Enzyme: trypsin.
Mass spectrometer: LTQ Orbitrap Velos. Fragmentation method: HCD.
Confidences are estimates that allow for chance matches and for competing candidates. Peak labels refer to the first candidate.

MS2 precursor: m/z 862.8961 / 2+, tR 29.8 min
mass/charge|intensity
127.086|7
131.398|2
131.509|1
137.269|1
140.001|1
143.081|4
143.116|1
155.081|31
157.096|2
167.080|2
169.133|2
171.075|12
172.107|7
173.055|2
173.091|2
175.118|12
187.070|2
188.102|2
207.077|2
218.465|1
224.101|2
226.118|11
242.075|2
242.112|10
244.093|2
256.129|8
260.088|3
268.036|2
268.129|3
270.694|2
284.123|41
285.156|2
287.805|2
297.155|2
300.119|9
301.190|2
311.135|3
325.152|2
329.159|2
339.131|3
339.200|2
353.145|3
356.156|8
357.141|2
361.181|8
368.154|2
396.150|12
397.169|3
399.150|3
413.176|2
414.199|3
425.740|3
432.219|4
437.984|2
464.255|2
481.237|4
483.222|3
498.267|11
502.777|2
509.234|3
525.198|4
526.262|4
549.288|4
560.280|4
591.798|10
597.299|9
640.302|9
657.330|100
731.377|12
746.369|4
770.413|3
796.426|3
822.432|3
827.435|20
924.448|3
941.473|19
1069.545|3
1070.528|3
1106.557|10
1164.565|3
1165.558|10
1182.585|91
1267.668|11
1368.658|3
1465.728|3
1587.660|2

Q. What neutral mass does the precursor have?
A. With 1.00728 as the proton mass, (m/z − 1.00728) × 2 = 1723.778 Da.

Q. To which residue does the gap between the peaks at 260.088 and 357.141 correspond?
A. Observed difference: 97.053. Matching residue: proline (P). Residue mass: 97.053.

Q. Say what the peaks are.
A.
- y1+ +R, 175.118
- y3+ +GE, 361.181
- y4+ +A, 432.219
- y6+ +GA, 560.280
- y7+ +P, 657.330
- y8+ +L, 770.413
- y9+ +G, 827.435
- y10+ +N, 941.473
- y12+ +GA, 1069.545
- y13+ +P(+15.99), 1182.585
- y13++, 591.798
- y15+ +GE, 1368.658
- y16+ +P, 1465.728
- b2+ +DG, 173.055
- b3+ +S, 260.088
- b4+ +P, 357.141
- y7-NH3+, 640.302
- y10-NH3+, 924.448
- y12-H2O++, 526.262
- y13-H2O+, 1164.565
- y13-NH3+, 1165.558
- b3-H2O+, 242.075
- b4-H2O+, 339.131
- b5-H2O+, 396.150
- b6-H2O+, 525.198
- internal PG-CO, 127.086
- internal AA, 143.081
- internal PG, 155.081
- internal P(+15.99)G, 171.075
- internal GE, 187.070
- internal GSP-H2O, 224.101
- internal PGA, 226.118
- internal GSP, 242.112
- internal PGE, 284.123
- internal NGL, 285.156
- internal PGAA, 297.155
- internal GEP(+15.99), 300.119
- internal LPGA, 339.200
- internal P(+15.99)GAN, 356.156
- internal PGEP(+15.99), 397.169
- internal P(+15.99)GANG, 413.176
- internal PGAAGE, 483.222

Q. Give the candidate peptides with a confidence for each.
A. DGSPGEP(+15.99)GANGLPGAAGER
Certainty: 0.90

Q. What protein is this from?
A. Collagen alpha-1(III) chain (COL3A1, P02461), residues 467 to 485.